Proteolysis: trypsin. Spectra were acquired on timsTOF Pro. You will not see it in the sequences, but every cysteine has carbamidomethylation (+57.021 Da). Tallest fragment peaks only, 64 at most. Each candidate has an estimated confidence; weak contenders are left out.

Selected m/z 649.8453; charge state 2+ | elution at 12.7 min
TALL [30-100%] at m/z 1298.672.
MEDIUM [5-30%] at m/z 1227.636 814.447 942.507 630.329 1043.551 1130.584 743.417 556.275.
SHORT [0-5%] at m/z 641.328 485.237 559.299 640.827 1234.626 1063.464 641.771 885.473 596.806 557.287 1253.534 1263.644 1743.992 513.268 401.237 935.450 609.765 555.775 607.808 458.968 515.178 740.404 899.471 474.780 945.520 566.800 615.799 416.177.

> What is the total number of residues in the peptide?
It has 14 residues.

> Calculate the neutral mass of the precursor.
Neutral mass: 1297.676 Da; formula: (m/z − 1.00728) × 2.

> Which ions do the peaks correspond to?
precursor 1298.672, y13 1227.636, y8 814.447, y10 942.507, y6 630.329, y11 1043.551, y12 1130.584, y7 743.417, b7 556.275, precursor-17(2+) 641.328, b6 485.237, precursor-18(2+) 640.827, y9 885.473, y12-17(2+) 557.287, y11-18(2+) 513.268, b9 740.404

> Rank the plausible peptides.
APSTGAALASAPER (prob. 99%)

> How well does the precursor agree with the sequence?
Theory gives m/z 649.8386; the error is then +10.3 ppm.